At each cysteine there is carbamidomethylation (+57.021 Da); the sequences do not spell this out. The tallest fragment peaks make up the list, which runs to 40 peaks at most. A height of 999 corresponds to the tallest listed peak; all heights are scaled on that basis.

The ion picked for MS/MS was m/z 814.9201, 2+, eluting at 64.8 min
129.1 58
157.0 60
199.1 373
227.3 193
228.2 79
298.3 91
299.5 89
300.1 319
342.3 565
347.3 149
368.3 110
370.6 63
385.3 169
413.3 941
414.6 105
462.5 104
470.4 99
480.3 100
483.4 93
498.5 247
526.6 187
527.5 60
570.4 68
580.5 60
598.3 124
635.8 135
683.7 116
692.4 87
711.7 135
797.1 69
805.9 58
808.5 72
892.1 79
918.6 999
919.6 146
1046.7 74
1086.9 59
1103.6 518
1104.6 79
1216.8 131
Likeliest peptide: ILDAIGQPEMVDTAR, firm, 99%
PTMs: none; Mass error: +1.0 ppm; Protein match: PrkA family serine protein kinase (BK022_07615, A0A1S1P685); Position in protein: 48-62; Species: Methylorubrum extorquens; Observed mass: 1627.826 Da; Stretches of unproven order: M10-V11, T13-R15
Peak assignments:
y8 918.6
b4 413.3
b3 342.3
y10 1103.6
a2 199.1
a5 498.5
b2 227.3
b5 526.6
a4 385.3
y3 347.3
b7 711.7
y11 1216.8
y4 462.5
y6 692.4
y10 M+1 1104.6
y9 1046.7
b8 808.5
b5 M+1 527.5
precursor-H2O^2+ 805.9

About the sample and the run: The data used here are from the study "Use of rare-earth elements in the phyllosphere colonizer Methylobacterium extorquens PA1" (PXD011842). Sampled organism(s): Methylorubrum extorquens PA1. Experimental condition: strain: PA1; material: bacterial cells. Peptides were produced with trypsin as the protease. These are HCD spectra acquired on Orbitrap Fusion. MS2 resolution: low (0.5 m/z tolerance).